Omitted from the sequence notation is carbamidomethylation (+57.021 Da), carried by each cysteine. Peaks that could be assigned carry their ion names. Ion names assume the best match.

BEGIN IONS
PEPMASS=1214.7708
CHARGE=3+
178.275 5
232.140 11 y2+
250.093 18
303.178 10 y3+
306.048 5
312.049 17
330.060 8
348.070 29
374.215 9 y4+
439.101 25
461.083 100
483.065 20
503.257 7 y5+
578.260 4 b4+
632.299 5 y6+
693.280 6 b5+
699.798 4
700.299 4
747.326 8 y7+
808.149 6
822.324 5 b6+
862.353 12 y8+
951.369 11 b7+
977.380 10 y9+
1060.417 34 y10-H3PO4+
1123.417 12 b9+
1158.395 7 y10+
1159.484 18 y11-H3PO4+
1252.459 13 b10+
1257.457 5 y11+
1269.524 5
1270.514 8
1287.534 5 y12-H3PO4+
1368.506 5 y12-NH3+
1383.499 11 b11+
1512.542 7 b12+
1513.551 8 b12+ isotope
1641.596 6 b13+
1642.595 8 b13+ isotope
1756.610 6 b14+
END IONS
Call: YREEDEEGDEMEEDEDEQQVT[Phospho]DDDEEAAGR
Confidence in the match: 99%
Not ruled out: none
Molecular formula: C138H205N38O74PS; Calculated monoisotopic mass: 3641.2905 Da; Matched intensity: 49%; Cleavages seen: 20 of 29; Neutral mass: 3641.291 Da; Residues whose order the peaks leave open: Y1-E4, G8-D9, E15-Q19, G29-R30

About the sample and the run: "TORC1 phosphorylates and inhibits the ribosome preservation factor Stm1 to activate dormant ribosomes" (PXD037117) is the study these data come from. The study's record names Saccharomyces cerevisiae and Homo sapiens. Experimental condition: extract: phosphopeptides (Fe(III)-IMAC enrichment). Measured on Orbitrap Fusion Lumos.